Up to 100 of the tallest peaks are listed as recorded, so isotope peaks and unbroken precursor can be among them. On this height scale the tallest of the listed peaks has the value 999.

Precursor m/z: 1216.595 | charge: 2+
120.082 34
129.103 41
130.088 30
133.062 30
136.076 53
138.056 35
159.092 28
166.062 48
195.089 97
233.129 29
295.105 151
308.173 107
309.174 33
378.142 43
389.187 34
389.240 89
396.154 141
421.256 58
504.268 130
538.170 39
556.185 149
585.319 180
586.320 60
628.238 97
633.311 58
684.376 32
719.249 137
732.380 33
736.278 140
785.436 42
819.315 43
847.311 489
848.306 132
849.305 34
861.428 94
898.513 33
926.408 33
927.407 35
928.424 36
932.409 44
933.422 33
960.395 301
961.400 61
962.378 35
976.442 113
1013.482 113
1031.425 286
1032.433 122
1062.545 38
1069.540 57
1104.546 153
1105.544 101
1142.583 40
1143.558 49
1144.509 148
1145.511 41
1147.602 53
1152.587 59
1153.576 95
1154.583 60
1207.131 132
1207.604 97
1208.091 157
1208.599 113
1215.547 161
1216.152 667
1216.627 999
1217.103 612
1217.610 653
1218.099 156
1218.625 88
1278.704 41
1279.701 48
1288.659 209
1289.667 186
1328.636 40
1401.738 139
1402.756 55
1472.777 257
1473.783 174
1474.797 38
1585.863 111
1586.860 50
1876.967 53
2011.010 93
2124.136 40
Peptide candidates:
1. [Formyl]-HETC[Carbamidomethyl]YQIALAIKDEVEDLEK (90%)
Modified residues: formylation on the N-terminus and carbamidomethylation on C4 | Formula: C105H166N26O38S | Bond coverage: 17 of 19
Annotated peaks: [(389.240, "y(3)"), (504.268, "y(4)"), (633.311, "y(5)"), (732.380, "y(6)"), (861.428, "y(7)"), (976.442, "y(8)"), (1104.546, "y(9)"), (1288.659, "y(11)"), (1401.738, "y(12)"), (1472.777, "y(13)"), (1585.863, "y(14)"), (1876.967, "y(16)"), (1069.540, "y(18)++"), (166.062, "b(1)"), (295.105, "b(2)"), (396.154, "b(3)"), (556.185, "b(4)"), (719.249, "b(5)"), (847.311, "b(6)"), (960.395, "b(7)"), (1031.425, "b(8)"), (1144.509, "b(9)"), (1328.636, "b(11)"), (1143.558, "b(19)++"), (129.103, "y(1)-H2O"), (130.088, "y(1)-NH3"), (378.142, "b(3)-H2O"), (538.170, "b(4)-H2O"), (1013.482, "b(17)-H2O++"), (819.315, "a(6)"), (1207.604, "precursor-H2O++"), (1208.091, "precursor-NH3++"), (136.076, "immonium Y"), (961.400, "b(7) isotope"), (1032.433, "b(8) isotope"), (1105.544, "y(9) isotope"), (1145.511, "b(9) isotope"), (1208.599, "precursor-NH3++ isotope"), (1289.667, "y(11) isotope"), (1473.783, "y(13) isotope"), (1474.797, "y(13) 2nd isotope"), (1586.860, "y(14) isotope")]

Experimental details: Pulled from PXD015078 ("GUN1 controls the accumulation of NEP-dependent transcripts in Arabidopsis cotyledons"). The material is from Arabidopsis thaliana. Sample conditions: strain: Col-0; genotype: wild type; material: seedlings (cotyledons); treatment: lincomycin; time: 6 days after sowing; extract: soluble protein fraction. The protein sample was treated with trypsin for digestion. The instrument in this experiment was Q Exactive.